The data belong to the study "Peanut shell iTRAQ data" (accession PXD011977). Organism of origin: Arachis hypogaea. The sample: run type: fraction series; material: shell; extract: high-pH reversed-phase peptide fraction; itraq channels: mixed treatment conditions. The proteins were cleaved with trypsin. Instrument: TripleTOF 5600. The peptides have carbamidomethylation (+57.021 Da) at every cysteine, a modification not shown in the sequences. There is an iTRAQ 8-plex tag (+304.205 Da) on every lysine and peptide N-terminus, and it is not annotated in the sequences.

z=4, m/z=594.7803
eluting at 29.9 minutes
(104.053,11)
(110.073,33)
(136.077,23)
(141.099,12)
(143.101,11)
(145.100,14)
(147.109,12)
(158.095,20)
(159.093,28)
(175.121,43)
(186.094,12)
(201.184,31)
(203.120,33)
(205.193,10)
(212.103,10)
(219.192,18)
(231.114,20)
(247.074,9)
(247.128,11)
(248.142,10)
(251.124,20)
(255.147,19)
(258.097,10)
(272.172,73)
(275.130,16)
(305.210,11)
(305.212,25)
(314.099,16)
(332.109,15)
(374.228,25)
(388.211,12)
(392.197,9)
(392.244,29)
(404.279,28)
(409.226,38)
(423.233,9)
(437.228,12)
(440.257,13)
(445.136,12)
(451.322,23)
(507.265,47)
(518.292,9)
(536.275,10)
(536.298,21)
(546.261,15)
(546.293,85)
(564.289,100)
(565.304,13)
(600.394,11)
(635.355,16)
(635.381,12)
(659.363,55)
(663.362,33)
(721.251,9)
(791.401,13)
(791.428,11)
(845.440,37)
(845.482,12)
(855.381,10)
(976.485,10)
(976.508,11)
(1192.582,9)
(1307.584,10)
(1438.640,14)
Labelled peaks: 104.053 imm M, 110.073 imm H, 158.095 y1-NH3, 159.093 imm W, 175.121 y1, 247.074 MD internal, 255.147 y2-NH3, 272.172 y2, 305.212 whole tag, 314.099 DDT-H2O internal, 332.109 DDT internal, 388.211 LHH internal, 392.197 y3-NH3, 392.244 b1, 409.226 y3, 423.233 y6++, 437.228 WLH internal, 507.265 b2, 536.298 a3, 546.293 y4, 564.289 b3, 659.363 y5, 663.362 b4, 791.428 b5, 845.440 y6, 976.485 y7, 1192.582 y9, 1307.584 y10, 1438.640 y11
Putative IDs:
  SN[+0.9840]GVQFMDDTMWLHHPR, 0.99
Mods: deamidation on N2
Precursor mass error: -7.3 ppm
Cleavages seen: 15 of 16
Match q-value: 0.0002
Measured neutral mass: 2375.092 Da